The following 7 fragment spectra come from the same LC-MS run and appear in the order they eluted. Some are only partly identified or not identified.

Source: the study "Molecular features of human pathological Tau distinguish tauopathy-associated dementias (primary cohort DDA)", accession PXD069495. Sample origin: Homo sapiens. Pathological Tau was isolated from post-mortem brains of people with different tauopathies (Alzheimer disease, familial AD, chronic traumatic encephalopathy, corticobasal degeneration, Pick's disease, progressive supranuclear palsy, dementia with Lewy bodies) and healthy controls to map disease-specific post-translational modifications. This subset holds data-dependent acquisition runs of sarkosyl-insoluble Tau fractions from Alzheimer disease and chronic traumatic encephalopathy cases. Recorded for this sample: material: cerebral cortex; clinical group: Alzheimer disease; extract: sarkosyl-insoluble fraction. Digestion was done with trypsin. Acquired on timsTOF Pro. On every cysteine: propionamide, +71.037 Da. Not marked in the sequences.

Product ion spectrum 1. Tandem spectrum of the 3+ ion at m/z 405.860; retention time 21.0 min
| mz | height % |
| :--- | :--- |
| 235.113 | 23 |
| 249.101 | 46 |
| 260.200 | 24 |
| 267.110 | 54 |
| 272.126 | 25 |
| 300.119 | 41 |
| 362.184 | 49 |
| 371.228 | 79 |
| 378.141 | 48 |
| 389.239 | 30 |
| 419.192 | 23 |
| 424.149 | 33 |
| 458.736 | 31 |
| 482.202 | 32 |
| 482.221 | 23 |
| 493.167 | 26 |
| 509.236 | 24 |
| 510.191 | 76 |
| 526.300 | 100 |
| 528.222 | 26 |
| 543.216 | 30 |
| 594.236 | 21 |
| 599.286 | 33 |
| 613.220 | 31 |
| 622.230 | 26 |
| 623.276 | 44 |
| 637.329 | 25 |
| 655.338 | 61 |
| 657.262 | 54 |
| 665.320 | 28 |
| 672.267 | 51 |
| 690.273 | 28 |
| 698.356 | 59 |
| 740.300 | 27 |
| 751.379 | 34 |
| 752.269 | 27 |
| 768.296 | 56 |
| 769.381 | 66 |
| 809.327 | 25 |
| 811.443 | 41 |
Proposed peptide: none found

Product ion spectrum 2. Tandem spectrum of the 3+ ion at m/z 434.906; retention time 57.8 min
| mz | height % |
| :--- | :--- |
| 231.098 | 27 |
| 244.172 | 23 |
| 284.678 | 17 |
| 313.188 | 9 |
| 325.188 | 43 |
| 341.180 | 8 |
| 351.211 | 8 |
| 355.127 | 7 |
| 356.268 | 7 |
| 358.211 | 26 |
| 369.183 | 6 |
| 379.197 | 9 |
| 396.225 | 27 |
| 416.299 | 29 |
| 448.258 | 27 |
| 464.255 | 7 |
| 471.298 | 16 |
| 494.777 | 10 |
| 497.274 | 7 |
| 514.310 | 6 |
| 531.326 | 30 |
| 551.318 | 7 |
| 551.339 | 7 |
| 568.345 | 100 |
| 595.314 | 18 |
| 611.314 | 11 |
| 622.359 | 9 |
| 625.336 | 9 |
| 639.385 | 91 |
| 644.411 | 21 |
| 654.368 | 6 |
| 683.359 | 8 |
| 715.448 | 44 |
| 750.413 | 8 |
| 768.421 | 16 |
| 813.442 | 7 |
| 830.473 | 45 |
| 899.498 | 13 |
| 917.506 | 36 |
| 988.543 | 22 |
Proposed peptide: ISNASDALDKIR
Match confidence: almost certain
Modified residues: none
Explained intensity: 33%
Ions assigned: y3 at 416.299, y9^2 at 494.777, y4 at 531.326, y11^2 at 595.314, y5 at 644.411, y6 at 715.448, y7-NH3 at 813.442, y7 at 830.473, y8-H2O at 899.498, y8 at 917.506, y9 at 988.543

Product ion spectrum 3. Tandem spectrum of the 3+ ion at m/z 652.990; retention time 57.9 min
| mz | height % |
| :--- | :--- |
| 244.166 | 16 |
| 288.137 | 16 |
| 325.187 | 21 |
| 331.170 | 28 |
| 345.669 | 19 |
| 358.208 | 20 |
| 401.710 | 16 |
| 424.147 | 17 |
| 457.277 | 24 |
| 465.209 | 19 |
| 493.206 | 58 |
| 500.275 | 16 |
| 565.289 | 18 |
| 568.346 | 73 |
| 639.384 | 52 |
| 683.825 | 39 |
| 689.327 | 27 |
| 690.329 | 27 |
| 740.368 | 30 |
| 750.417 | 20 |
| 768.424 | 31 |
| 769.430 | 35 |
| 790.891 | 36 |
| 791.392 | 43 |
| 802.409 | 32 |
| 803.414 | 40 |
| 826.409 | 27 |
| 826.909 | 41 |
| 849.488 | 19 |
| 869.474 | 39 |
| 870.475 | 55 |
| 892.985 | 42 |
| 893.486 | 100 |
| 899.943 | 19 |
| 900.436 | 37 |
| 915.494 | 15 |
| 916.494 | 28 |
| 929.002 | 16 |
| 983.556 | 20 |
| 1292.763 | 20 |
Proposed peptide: GTFATLSELHCDKLHVD
Match confidence: highly likely
Modified residues: only the fixed ones
Explained intensity: 20%
Ions assigned: b3-H2O at 288.137, y11^2 at 683.825, y12^2 at 740.368, y13^2 at 790.891, y13^2 isotope at 791.392, y14^2 at 826.409, y14^2 isotope at 826.909, y15^2 at 899.943

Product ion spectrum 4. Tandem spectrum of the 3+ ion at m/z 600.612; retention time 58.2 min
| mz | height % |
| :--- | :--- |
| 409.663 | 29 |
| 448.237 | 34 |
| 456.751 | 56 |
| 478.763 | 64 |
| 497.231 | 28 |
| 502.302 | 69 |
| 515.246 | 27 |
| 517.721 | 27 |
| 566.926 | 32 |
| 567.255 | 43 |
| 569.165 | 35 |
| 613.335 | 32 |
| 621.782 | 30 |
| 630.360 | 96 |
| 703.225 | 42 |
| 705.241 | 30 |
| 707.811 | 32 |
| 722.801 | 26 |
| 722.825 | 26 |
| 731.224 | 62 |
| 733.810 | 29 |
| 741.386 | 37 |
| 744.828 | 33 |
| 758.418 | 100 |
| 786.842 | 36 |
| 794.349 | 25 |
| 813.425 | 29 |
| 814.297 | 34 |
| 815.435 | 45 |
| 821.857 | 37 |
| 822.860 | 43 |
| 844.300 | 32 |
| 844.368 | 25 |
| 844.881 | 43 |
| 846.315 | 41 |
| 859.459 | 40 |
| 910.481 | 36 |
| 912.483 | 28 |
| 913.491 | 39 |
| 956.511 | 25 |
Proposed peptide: IAQSDYIPTQQDVLR, carrying an iron(III) ion in place of three protons (+52.911 Da) at an undetermined site
Match confidence: about even
Ions assigned: y8^2 at 478.763, y4 at 502.302, y5-NH3 at 613.335, y5 at 630.360, a6 at 703.225, b6 at 731.224, y6-NH3 at 741.386, y6 at 758.418, b7 at 844.300, y7 at 859.459, y8 at 956.511

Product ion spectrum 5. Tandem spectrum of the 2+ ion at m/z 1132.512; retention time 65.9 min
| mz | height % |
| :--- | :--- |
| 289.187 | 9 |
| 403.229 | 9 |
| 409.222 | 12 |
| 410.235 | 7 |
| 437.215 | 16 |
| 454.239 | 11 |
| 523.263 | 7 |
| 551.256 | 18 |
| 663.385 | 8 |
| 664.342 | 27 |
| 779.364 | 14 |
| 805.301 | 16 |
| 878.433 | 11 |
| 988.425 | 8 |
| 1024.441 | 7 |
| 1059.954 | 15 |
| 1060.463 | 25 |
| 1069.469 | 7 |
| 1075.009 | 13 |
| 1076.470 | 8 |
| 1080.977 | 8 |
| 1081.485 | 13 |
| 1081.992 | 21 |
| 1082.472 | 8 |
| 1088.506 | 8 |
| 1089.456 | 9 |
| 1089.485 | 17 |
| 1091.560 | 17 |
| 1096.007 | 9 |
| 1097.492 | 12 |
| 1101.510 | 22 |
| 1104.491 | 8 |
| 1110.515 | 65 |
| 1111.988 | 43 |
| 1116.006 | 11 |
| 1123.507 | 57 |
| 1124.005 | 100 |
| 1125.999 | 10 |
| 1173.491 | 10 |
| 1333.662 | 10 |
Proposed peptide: LGEHNIDVLEGNEQFINAAK with an iron(III) ion in place of three protons (+52.911 Da) (unlocalised)
Match confidence: about even
Ions assigned: y3 at 289.187, y4 at 403.229, a4 at 409.222, b4 at 437.215, a5 at 523.263, b5 at 551.256, y6 at 663.385, b6 at 664.342, b7 at 779.364, b8 at 878.433, b17^2 at 988.425, y10 at 1091.560, prec-H2O^2 at 1123.507, prec-NH3^2 at 1124.005, b10 at 1173.491

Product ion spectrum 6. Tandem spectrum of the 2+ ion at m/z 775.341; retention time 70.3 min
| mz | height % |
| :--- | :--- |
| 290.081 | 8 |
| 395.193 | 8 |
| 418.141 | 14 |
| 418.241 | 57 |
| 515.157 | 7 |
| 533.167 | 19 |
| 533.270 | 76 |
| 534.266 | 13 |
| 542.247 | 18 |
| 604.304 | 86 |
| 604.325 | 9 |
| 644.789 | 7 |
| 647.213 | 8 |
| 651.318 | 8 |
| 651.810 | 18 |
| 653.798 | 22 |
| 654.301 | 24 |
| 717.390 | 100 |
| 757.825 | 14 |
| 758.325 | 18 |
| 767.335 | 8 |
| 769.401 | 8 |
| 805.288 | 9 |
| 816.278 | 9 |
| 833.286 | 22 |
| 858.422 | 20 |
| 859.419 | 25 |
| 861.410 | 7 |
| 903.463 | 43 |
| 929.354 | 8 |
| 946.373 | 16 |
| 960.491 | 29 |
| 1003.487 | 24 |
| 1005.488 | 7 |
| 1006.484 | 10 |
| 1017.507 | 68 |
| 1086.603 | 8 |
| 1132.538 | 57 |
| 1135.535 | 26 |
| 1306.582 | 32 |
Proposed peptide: DQCDGGWLADGSVR
Match confidence: almost certain
Modified residues: only the fixed ones
Explained intensity: 73%
Ions assigned: internal CD at 290.081, b3 at 418.141, y4 at 418.241, b4-H2O at 515.157, b4 at 533.167, y5 at 533.270, y6 at 604.304, y12-H2O^2 at 644.789, b6 at 647.213, y12^2 at 653.798, y12^2 isotope at 654.301, y7 at 717.390, b7 at 833.286, y8 at 903.463, b8-NH3 at 929.354, b8 at 946.373, y9 at 960.491, y10 at 1017.507, y11 at 1132.538, y12 at 1306.582

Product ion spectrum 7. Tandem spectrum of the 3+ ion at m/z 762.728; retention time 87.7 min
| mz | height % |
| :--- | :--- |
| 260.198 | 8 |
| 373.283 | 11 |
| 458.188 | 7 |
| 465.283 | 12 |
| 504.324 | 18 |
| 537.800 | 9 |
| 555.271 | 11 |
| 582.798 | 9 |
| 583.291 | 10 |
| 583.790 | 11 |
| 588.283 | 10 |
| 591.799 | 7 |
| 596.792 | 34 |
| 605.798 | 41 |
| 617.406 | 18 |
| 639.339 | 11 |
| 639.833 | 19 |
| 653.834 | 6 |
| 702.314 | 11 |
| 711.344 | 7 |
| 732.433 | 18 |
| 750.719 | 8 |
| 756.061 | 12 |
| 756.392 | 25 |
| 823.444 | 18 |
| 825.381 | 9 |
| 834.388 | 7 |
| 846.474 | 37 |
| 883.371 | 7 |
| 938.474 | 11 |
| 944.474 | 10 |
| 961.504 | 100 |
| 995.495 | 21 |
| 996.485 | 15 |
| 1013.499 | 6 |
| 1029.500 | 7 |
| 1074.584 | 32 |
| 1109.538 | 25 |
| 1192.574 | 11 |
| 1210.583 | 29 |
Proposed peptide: unknown